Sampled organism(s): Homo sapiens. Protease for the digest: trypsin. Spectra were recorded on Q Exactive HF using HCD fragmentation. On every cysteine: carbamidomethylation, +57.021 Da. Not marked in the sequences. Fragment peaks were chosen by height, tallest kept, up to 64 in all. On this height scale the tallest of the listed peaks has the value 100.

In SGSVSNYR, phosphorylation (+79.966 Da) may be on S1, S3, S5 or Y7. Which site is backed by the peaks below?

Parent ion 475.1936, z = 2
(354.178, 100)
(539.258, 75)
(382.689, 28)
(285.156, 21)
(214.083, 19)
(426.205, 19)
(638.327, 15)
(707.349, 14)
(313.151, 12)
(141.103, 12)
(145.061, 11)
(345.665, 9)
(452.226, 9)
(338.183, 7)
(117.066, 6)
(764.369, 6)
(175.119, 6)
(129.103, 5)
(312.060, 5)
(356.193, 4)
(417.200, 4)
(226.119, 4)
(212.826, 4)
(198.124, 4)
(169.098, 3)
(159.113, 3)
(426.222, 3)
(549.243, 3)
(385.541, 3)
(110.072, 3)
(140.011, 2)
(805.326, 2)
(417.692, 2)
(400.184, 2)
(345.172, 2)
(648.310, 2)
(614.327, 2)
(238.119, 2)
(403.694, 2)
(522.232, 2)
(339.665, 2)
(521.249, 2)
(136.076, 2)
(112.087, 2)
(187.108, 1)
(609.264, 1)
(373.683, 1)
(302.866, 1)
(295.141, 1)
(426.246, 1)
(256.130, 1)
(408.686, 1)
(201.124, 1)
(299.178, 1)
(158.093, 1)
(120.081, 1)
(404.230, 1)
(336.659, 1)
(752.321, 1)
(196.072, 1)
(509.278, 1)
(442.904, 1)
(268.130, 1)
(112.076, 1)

The assignment to S3 agrees with b2+ at 145.061 and y6+ at 805.326, while the assignment to S1 does not. Compatible with b3+ at 312.060, y4+ at 539.258 and y5+ at 638.327: S3. Not compatible: S5. The evidence from y3+ at 452.226, y4+ at 539.258 and y5+ at 638.327 fits S3 and not Y7. The peptide is SGS(ph)VSNYR, with the modification on S3.

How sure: 99%
What each peak is:
y1+	175.119
y2+	338.183
y3+	452.226
y4+	539.258
y5+	638.327
y6+	805.326
b2+	145.061
b3+	312.060
y1-NH3+	158.093
y4-H2O+	521.249
y4-NH3+	522.232
y6-H3PO4+	707.349
y6-H3PO4++	354.178
y7-H3PO4+	764.369
y7-H3PO4++	382.689
b3-H3PO4+	214.083
b4-H3PO4+	313.151
b5-H3PO4+	400.184
a2+	117.066
precursor-H3PO4++	426.205
internal-VS-CO	159.113
internal-VS-H2O	169.098
internal-VS	187.108
imm R-NH3	112.087
imm Y	136.076